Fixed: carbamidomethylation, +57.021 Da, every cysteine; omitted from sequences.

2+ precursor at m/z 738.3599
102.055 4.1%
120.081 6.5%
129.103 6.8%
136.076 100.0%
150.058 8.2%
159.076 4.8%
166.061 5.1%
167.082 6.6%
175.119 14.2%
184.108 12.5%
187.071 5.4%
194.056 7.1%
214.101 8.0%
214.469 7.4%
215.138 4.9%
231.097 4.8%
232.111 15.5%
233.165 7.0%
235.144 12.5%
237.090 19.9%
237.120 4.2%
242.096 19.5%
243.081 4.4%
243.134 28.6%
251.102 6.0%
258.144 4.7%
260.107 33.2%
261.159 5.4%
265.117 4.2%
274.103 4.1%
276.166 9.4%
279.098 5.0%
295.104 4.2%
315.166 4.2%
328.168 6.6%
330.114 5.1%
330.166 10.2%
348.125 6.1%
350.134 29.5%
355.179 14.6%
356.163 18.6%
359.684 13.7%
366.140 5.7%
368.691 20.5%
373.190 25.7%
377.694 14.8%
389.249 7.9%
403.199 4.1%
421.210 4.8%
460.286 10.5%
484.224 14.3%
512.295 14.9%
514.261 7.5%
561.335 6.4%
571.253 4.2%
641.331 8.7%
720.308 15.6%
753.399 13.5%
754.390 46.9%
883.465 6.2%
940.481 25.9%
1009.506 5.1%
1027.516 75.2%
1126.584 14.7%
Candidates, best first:
1. ADYVSGELEHVTR, probability 99%
Monoisotopic mass: 1474.7052 Da
Mass error: +0.0 ppm
Intensity explained: 39%
Bonds covered: 9 of 12
Peptide ends: one end was not made by the enzyme
Annotation:
102.055 4.1% Imm-E
120.081 6.5% ?
129.103 6.8% ?
136.076 100.0% Imm-Y
150.058 8.2% ?
159.076 4.8% a(2)
166.061 5.1% ?
167.082 6.6% ?
175.119 14.2% y(1)
184.108 12.5% ?
187.071 5.4% b(2)
194.056 7.1% ?
214.101 8.0% ?
214.469 7.4% ?
215.138 4.9% ?
231.097 4.8% ?
232.111 15.5% ?
233.165 7.0% ?
235.144 12.5% ?
237.090 19.9% ?
237.120 4.2% ?
242.096 19.5% ?
243.081 4.4% ?
243.134 28.6% ?
251.102 6.0% ?
258.144 4.7% ?
260.107 33.2% ?
261.159 5.4% ?
265.117 4.2% ?
274.103 4.1% SGE internal
276.166 9.4% y(2)
279.098 5.0% ?
295.104 4.2% ?
315.166 4.2% ?
328.168 6.6% ?
330.114 5.1% ?
330.166 10.2% ?
348.125 6.1% ?
350.134 29.5% b(3)
355.179 14.6% ?
356.163 18.6% ?
359.684 13.7% ?
366.140 5.7% ?
368.691 20.5% ?
373.190 25.7% ?
377.694 14.8% ?
389.249 7.9% ?
403.199 4.1% ?
421.210 4.8% ?
460.286 10.5% ?
484.224 14.3% ?
512.295 14.9% y(4)
514.261 7.5% y(9)^2
561.335 6.4% ?
571.253 4.2% ?
641.331 8.7% y(5)
720.308 15.6% ?
753.399 13.5% ?
754.390 46.9% ?
883.465 6.2% y(7)
940.481 25.9% y(8)
1009.506 5.1% y(9)-H2O
1027.516 75.2% y(9)
1126.584 14.7% y(10)

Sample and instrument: The study's record names Bos taurus and Mus musculus. Recorded for this sample: material: retina serial section; section number: 3. Digestion protease: trypsin. Instrument: Q Exactive HF, HCD.